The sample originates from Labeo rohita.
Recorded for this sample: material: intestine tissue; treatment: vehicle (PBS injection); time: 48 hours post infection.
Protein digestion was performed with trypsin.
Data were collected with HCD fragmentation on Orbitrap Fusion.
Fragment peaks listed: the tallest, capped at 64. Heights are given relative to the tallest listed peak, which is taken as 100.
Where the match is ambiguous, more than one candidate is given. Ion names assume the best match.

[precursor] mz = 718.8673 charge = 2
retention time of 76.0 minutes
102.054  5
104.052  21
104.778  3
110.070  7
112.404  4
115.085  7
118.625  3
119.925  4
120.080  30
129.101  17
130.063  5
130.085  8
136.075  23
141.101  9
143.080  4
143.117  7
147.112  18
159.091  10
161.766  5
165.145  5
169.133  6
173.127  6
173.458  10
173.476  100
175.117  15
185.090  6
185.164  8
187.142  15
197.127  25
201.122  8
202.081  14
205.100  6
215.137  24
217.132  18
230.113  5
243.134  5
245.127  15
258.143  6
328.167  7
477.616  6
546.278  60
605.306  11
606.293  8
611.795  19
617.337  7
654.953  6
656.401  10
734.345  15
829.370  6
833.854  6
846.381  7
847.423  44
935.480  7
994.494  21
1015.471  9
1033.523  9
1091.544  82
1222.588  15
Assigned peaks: y9 at 1091.544; y9^2 at 546.278; y7 at 847.423; imm(F) at 120.080; b2-H2O at 197.127; b2 at 215.137; y8 at 994.494; imm(M) at 104.052; y10^2 at 611.795; int PF-CO at 217.132; y1 at 147.112; y1-H2O at 129.101; int PF at 245.127; y6 at 734.345; a2 at 187.142; y10 at 1222.588; y5 at 605.306; y1-NH3 at 130.085; b3-H2O at 328.167; int LE at 243.134; imm(E) at 102.054
Sequences that fit:
#1 LTMPFLEQC(+57.02)AVK (99%)
Modified residues: carbamidomethylation on C9 | Calculated mass: 1435.7203 Da | Cleavages seen: 7 of 11